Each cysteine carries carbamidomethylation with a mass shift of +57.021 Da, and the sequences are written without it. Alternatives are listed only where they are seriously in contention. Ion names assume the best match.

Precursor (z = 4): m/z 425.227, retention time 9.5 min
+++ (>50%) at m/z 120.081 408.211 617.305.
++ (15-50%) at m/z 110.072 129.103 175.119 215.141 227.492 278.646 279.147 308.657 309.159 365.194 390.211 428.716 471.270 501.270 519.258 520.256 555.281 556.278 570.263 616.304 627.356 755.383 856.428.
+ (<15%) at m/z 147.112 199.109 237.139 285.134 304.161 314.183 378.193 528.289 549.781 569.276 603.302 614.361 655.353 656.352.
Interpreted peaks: {"y_1 +R": 175.119, "y_2 +E": 304.161, "y_4 +HE": 570.263, "y_6 +GK": 755.383, "y_6^2": 378.193, "y_7 +T": 856.428, "y_7^2": 428.716, "y_9^2 +EI": 549.781, "b_5": 501.270, "b_7^2 +VE": 365.194, "imm H": 110.072}
Rank 1: TKDGVVEITGKHEER, 99%
Modified residues: none
Cleavages seen: 8 of 14
Observed mass: 1696.879 Da
Order taken from the database: T1-V5, G10-K11, H12-E13
Probably mixed in: RNHFVPEAGSR (3+), giving y_4 390.211, b_3 408.211, b_4 555.281, y_6 616.304

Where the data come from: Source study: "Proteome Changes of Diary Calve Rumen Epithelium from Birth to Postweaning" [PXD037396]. In terms of species, the sample is from Bos taurus. Sample conditions: strain: Holstein; material: rumen epithelium. The proteins underwent trypsin digestion. Peptides were fragmented with HCD and the spectra were recorded on Q Exactive HF.